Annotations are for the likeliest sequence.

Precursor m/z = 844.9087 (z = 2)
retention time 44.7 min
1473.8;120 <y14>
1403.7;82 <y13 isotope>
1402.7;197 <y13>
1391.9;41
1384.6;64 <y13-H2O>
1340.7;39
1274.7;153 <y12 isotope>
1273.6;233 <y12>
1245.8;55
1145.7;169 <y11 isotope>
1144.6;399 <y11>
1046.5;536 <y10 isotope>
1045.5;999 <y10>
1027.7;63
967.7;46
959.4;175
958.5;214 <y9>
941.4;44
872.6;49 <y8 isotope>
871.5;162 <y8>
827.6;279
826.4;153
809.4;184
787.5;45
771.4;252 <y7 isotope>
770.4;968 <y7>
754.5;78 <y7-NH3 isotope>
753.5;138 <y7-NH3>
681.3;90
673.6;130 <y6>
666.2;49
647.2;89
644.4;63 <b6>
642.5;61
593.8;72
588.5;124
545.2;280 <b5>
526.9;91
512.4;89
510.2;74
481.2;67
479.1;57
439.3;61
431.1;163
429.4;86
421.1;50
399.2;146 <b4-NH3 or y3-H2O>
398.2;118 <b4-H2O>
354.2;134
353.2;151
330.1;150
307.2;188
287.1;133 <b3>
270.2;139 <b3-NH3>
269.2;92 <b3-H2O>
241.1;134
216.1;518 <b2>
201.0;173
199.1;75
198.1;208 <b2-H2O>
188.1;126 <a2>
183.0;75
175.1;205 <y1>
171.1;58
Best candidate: NTAEEVSSTPGAQLER (99%)
Molecular formula: C68H113N21O29; Theoretical neutral mass: 1687.8013 Da; Share of listed intensity explained: 67%; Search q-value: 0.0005; Organism: Danio rerio; Residues the ladder does not order: N1-T2, G11-E15

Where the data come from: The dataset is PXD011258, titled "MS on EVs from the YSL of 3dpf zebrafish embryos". The material is from Danio rerio. Digestion protease: trypsin. The peptide ions were fragmented by HCD; the mass spectrometer was LTQ Orbitrap. The fragment scans are low resolution (about ±0.5 m/z).